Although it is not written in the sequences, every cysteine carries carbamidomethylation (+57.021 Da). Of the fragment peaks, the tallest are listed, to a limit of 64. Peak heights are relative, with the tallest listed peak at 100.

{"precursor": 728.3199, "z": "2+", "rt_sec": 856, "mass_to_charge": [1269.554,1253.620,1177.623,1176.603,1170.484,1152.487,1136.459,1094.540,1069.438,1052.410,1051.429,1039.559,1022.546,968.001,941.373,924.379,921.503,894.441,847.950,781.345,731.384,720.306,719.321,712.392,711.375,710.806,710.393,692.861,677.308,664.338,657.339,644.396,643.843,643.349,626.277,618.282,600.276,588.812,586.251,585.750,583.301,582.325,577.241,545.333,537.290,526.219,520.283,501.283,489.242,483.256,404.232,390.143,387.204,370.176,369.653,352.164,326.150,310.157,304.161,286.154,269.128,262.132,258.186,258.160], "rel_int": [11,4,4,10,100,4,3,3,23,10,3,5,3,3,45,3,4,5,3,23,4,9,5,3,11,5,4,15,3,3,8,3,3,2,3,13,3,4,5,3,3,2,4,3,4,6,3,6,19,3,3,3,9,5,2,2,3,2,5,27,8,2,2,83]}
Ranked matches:
* WVTQCYEGQER, high, 99%
Formula: C62H90N18O21S | Precursor error: +0.3 ppm | Matched intensity: 68% | Observed mass: 1454.625 Da
Labelled peaks:
y9 1170.484
a2 258.160
y7 941.373
b2 286.154
y6 781.345
y8 1069.438
y4 489.242
y5 618.282
y10 1269.554
y8-NH3 1052.410
b3 387.204
y8-H2O²⁺ 526.219
p-H2O²⁺ 719.321
y2 304.161
y9-NH3²⁺ 577.241
b9 1152.487
y9²⁺ 585.750
y10-H2O²⁺ 626.277
int TQC 390.143
y8-H2O 1051.429
y5-H2O 600.276

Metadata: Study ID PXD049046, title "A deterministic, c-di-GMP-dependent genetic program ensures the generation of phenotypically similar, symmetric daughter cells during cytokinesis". In terms of species, the sample is from Myxococcus xanthus. Experimental condition: material: cells; treatment: biotin 100 µM and cephalexin 35 µg/ml; time: 4 h; medium: 1% CTT liquid medium; extract: streptavidin enrichment of biotinylated proteins, on-bead tryptic digest. The enzyme used for digestion was trypsin. MS/MS on Orbitrap Exploris 480, fragmentation by HCD.